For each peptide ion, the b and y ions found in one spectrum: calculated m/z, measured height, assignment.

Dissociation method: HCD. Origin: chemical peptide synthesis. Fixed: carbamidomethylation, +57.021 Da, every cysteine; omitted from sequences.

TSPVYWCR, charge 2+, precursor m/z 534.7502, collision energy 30
175.119(30) (y1)
189.087(180) (b2)
335.150(40) (y2)
385.208(10) (b4)
440.710(840) (y6^2+)
484.226(40) (y7^2+)
521.229(200) (y3)
684.292(1000) (y4)
783.361(270) (y5)
880.413(590) (y6)
967.445(20) (y7)

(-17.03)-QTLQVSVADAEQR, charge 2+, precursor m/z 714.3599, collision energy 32
175.119(70) (y1)
303.178(120) (y2)
326.171(200) (b3)
432.220(50) (y3)
454.230(510) (b4)
503.257(270) (y4)
553.298(160) (b5)
618.284(160) (y5)
640.330(30) (b6)
689.321(510) (y6)
788.390(220) (y7)
875.422(1000) (y8)
974.490(330) (y9)
1102.549(20) (y10)

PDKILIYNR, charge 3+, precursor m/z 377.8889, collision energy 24
175.119(60) (y1)
213.087(20) (b2)
226.616(30) (y3^2+)
283.158(40) (y4^2+)
284.179(90) (b5^2+)
289.162(150) (y2)
340.721(50) (b6^2+)
341.182(80) (b3)
452.225(1000) (y3)
454.266(130) (b4)
460.290(30) (y7^2+)
517.803(90) (y8^2+)
565.309(370) (y4)
567.350(170) (b5)
678.393(130) (y5)
680.434(20) (b6)
791.477(70) (y6)

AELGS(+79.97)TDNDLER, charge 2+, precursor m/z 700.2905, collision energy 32
175.119(330) (y1)
201.087(1000) (b2)
304.162(160) (y2)
314.171(50) (b3)
417.246(220) (y3)
532.273(100) (y4)
600.251(50) (y10^2+)
646.315(370) (y5)
761.342(400) (y6)
862.390(250) (y7)
1029.388(110) (y8)
1086.410(140) (y9)

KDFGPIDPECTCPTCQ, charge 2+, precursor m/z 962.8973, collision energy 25
147.076(70) (y1)
244.129(40) (b2)
307.107(390) (y2)
391.198(70) (b3)
408.155(40) (y3)
448.219(70) (b4)
505.208(1000) (y4)
658.356(350) (b6)
665.238(210) (y5)
710.797(40) (b12^2+)
759.324(20) (b13^2+)
766.286(50) (y6)
773.383(730) (b7)
809.847(60) (b14^2+)
870.436(10) (b8)
889.863(150) (b15^2+)
926.316(70) (y7)
999.478(110) (b9)
1152.412(370) (y9)
1159.509(50) (b10)
1260.557(80) (b11)
1267.439(100) (y10)
1420.587(250) (b12)
1477.576(10) (y12)
1618.688(10) (b14)

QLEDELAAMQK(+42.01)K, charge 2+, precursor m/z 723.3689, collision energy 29
147.113(420) (y1)
242.150(280) (b2)
317.218(690) (y2)
371.193(120) (b3)
445.277(450) (y3)
576.317(390) (y4)
647.354(640) (y5)
718.392(1000) (y6)
831.476(430) (y7)
960.518(210) (y8)
1075.545(410) (y9)
1204.588(650) (y10)
1299.625(40) (b11)
1317.672(40) (y11)

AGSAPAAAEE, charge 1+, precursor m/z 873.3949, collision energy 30
277.103(40) (y2)
287.135(80) (b4)
384.188(90) (b5)
455.225(180) (b6)
526.262(250) (b7)
587.267(1000) (y6)
597.299(190) (b8)
726.342(100) (b9)

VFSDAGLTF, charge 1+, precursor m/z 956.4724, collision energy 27
247.144(300) (b2)
267.134(320) (y2)
449.203(280) (b4)
520.240(410) (b5)
577.262(910) (b6)
690.346(1000) (b7)
710.336(80) (y7)
791.393(490) (b8)

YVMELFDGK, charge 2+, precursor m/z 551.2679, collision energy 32
147.113(20) (y1)
204.134(190) (y2)
263.139(360) (b2)
319.161(210) (y3)
394.180(20) (b3)
420.202(20) (y7^2+)
466.230(230) (y4)
523.222(10) (b4)
579.314(260) (y5)
708.356(230) (y6)
839.397(1000) (y7)
938.465(120) (y8)

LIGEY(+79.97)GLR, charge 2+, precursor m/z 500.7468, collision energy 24
175.119(10) (y1)
227.175(220) (b2)
284.197(10) (b3)
345.224(10) (y3)
387.663(90) (y6^2+)
444.205(150) (y7^2+)
588.254(50) (y4)
717.297(30) (y5)
774.318(1000) (y6)
887.402(50) (y7)

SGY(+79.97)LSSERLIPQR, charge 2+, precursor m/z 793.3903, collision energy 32
175.119(220) (y1)
303.178(20) (y2)
388.090(180) (b3)
391.753(110) (y6^2+)
400.230(1000) (y3)
456.275(50) (y7^2+)
499.791(110) (y8^2+)
501.174(50) (b4)
513.314(150) (y4)
537.237(10) (b9^2+)
543.307(180) (y9^2+)
588.207(20) (b5)
599.849(120) (y10^2+)
626.398(90) (y5)
721.364(30) (y11^2+)
749.874(20) (y12^2+)
782.500(50) (y6)
804.281(10) (b7)
960.382(60) (b8)
1073.466(120) (b9)
1186.550(540) (b10)
1283.603(10) (b11)
1411.662(90) (b12)